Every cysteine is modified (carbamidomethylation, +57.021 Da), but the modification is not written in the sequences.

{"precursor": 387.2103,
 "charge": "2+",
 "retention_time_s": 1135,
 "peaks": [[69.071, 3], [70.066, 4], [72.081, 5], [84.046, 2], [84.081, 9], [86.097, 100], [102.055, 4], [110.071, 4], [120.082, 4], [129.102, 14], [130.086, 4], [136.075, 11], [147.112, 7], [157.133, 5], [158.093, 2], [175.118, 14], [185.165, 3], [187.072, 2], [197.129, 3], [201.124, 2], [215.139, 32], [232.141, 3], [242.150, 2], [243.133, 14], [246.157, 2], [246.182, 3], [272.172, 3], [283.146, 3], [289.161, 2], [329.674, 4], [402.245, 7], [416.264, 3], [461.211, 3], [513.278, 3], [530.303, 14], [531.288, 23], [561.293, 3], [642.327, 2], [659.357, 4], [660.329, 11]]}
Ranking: {"ELVEAGR": 0.40, "LEGALDR": 0.10, "LEVEAGR": 0.10, "other": 0.40}
Identified fragments (first sequence):
mz,ion
72.081,imm. V
84.046,imm. E-H2O
86.097,imm. L/I
102.055,a1
158.093,y1-NH3
175.118,y1
215.139,a2
232.141,y2
243.133,b2
513.278,y5-H2O
531.288,y5

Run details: The sample material stems from Nasonia vitripennis. Proteolysis was carried out with trypsin. Spectra from Q Exactive HF.